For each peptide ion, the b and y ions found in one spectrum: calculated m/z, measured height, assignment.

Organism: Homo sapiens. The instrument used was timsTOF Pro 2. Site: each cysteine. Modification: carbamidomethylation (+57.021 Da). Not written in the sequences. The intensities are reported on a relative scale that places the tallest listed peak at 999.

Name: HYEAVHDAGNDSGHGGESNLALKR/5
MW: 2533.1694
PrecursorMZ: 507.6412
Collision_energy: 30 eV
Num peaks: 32
301.130 114 b2
303.214 175 y2
369.172 87 b6^2
416.298 506 y3
426.685 345 b7^2
430.172 126 b3
462.204 109 b8^2
487.335 999 y4
490.715 204 b9^2
494.283 165 y9^2
501.209 206 b4
522.793 151 y10^2
547.736 339 b10^2
591.323 134 y11^2
600.278 370 b5
600.419 134 y5
605.250 93 b11^2
619.834 21 y12^2
648.766 111 b12^2
677.276 47 b13^2
714.462 85 y6
720.863 25 y14^2
737.337 151 b6
745.806 91 b14^2
801.494 47 y7
806.395 111 y16^2
867.349 72 b17^2
910.865 56 b18^2
930.537 85 y8
987.558 64 y9
1044.580 114 y10
1094.465 132 b10

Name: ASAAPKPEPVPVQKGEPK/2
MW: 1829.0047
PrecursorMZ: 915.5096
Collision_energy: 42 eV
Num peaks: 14
398.203 999 b5
430.230 666 y4
526.298 456 b6
558.325 421 y5
623.351 228 b7
686.383 526 y6
752.394 736 b8
882.504 228 y8
948.515 526 b10
1078.625 929 y10
1207.668 193 y11
1304.721 456 y12
1400.790 175 b14
1529.869 175 y14

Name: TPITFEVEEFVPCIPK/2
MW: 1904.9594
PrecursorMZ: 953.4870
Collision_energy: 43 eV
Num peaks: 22
244.166 220 y2
312.192 63 b3
357.250 188 y3
413.239 468 b4
517.280 66 y4
560.308 134 b5
614.333 999 y5
689.350 131 b6
713.401 154 y6
788.419 205 b7
860.470 231 y7
917.461 66 b8
989.512 114 y8
1046.504 171 b9
1118.555 200 y9
1193.573 108 b10
1217.623 74 y10
1292.641 71 b11
1346.666 103 y11
1493.734 86 y12
1549.724 86 b13
1594.782 91 y13

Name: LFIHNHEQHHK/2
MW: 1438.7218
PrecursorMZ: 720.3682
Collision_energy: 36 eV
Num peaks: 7
511.303 532 b4
678.332 161 y5
762.405 935 b6
891.447 177 b7
929.434 999 y7
1156.565 161 b9
1179.577 177 y9

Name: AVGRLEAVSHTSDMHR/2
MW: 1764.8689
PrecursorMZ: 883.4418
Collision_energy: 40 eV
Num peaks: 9
384.235 472 b4
443.218 999 y3
497.319 378 b5
796.468 756 b8
883.384 999 y7
883.500 918 b9
1140.521 297 y10
1323.665 526 b13
1591.765 175 b15

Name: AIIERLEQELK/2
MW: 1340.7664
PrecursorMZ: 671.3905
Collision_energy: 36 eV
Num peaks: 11
260.197 892 y2
389.239 999 y3
583.356 269 b5
696.440 290 b6
759.425 827 y6
825.483 107 b7
953.541 548 b8
1044.568 107 y8
1082.584 537 b9
1157.652 118 y9
1195.668 118 b10

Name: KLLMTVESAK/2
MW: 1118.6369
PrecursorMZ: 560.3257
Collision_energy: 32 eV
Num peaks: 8
355.270 166 b3
434.225 590 y4
486.311 787 b4
533.293 409 y5
765.381 333 y7
878.465 379 y8
973.539 999 b9
991.549 151 y9

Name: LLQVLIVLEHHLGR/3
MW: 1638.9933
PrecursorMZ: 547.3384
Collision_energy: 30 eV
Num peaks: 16
345.224 811 y3
355.234 129 b3
431.238 999 y7^2
480.772 529 y8^2
482.283 835 y4
537.314 776 y9^2
567.386 118 b5
593.856 529 y10^2
619.342 259 y5
643.391 540 y11^2
707.420 435 y12^2
748.385 470 y6
861.469 329 y7
960.537 976 y8
1073.621 294 y9
1186.705 129 y10

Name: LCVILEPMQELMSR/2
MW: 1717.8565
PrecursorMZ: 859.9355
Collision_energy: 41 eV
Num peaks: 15
262.151 118 y2
274.122 655 b2
373.190 663 b3
393.191 445 y3
486.274 781 b4
506.276 462 y4
599.359 638 b5
728.401 84 b6
894.417 428 y7
956.494 84 b8
991.470 999 y8
1120.513 537 y9
1233.597 680 y10
1346.681 84 y11
1445.749 92 y12

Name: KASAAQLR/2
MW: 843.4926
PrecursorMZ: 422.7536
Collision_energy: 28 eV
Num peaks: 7
358.208 850 b4
416.262 388 y3
487.299 924 y4
557.304 775 b6
558.336 939 y5
645.368 999 y6
716.405 701 y7